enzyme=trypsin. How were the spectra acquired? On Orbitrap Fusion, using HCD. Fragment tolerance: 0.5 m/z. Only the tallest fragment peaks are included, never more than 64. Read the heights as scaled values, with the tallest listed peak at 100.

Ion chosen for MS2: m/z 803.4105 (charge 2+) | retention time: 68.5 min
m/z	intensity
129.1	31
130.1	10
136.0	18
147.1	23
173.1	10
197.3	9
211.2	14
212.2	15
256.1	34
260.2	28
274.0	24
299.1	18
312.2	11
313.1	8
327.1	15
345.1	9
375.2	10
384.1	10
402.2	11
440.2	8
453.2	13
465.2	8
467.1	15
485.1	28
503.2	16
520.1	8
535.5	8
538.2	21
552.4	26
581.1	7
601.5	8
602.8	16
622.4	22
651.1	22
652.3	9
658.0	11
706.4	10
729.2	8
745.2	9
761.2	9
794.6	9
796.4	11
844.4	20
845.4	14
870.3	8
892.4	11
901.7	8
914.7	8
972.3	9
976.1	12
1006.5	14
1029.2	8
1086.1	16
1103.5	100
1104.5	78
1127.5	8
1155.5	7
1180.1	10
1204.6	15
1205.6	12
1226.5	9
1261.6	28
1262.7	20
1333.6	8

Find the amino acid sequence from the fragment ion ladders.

Charge 2+ and m/z 803.4105 put the neutral mass of the precursor at 1604.806 Da.

y ladder (C-terminus first), start = water + proton (19.018):
y1 147.1: +128.1 = K/Q
y2 260.2: +113.1 = L/I
y3 375.2: +115.0 = D
y4 538.2: +163.0 = Y
y5 651.1: +112.9 = L/I
y7 892.4: +241.3 = a gap that may be K/Q + L/I (this step gives no order)
y8 1006.5: +114.1 = N
y9 1103.5: +97.0 = P
y10 1204.6: +101.1 = T
y11 1261.6: +57.0 = G
From: last y ion; to: whole peptide (MH+); difference: 344.2 = a stretch of undetermined residues

b series, read from the N-terminus, starting from a proton (1.007):
b2 173.1: +172.1 = a gap that may be A + T, or D + G (this step gives no order)
b3 274.0: +100.9 = T
b4 345.1: +71.1 = A
b5 402.2: +57.1 = G
b6 503.2: +101.0 = T

Reading, N- to C-terminus: [172.1 Da]TAGTPN[241.3 Da]LYDL(K/Q) (unresolved stretches are given as masses). I and L are not distinguished.

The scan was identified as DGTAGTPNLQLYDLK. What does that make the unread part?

- DG: calculated 172.048, observed 172.1
- LQ: calculated 241.143, observed 241.3
Calculated mass 1604.805 Da; observed 1604.806 Da.

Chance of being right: 0.99
Assignments:
129.1,y1-H2O
136.0,immonium Y
147.1,y1
173.1,b2
256.1,b3-H2O
260.2,y2
274.0,b3
327.1,b4-H2O
345.1,b4
375.2,y3
384.1,b5-H2O
402.2,b5
485.1,b6-H2O
503.2,b6
520.1,y4-H2O
538.2,y4
552.4,y9(2+)
602.8,y10(2+)
651.1,y5
652.3,y5 M+1
794.6,precursor-H2O(2+)
892.4,y7
1006.5,y8
1103.5,y9
1104.5,y9 M+1
1204.6,y10
1205.6,y10 M+1
1261.6,y11
1262.7,y11 M+1